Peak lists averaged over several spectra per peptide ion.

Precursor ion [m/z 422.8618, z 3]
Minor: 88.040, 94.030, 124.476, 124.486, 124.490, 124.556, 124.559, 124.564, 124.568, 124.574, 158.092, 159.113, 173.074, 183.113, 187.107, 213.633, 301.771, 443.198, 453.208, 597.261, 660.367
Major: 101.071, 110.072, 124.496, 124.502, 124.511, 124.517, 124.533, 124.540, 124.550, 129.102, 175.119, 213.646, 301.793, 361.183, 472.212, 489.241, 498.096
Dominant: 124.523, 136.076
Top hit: QVQDGSYQGER
Chance of being right: 90%
Modifications: none; Molecular formula: C51H79N17O21; Bond coverage: 3 of 10; Protein: dTDP-glucose 4,6-dehydratase 2 (rffG, P27830); Protein positions: 340-350
Marked peaks: imm D 88.04 | a1 101.07 | imm Y 136.08 | y1-NH3 158.09 | y1 175.12 | y3 361.18 | b4-H2O 453.21 | y4-NH3 472.21 | y4 489.24 | b6-H2O 597.26

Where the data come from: Sample source (organism): Escherichia coli. The fragmentation method was HCD.